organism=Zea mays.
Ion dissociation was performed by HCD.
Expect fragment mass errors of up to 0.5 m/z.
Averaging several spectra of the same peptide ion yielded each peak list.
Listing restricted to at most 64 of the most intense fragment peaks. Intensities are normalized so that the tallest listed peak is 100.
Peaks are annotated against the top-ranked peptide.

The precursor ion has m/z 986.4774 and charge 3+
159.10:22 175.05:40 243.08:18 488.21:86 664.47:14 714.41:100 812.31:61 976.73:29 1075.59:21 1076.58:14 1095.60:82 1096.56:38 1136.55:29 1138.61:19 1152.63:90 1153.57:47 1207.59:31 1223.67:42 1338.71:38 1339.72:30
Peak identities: 159.10 Imm-W; 175.05 y(1); 488.21 y(4); 714.41 y(6); 812.31 b(7); 1096.56 y(10); 1136.55 b(10) or y(11)-17; 1152.63 y(22)^2; 1153.57 y(11); 1207.59 b(11)
Likeliest peptide: WNHSEGTPQVAYTFDAGPN(deam)AVLIAQNR
P(correct): 70%
Close rivals: WNHSEGTPQ(deam)VAYTFDAGPNAVLIAQNR, 10%
The doubt is over which residue is modified.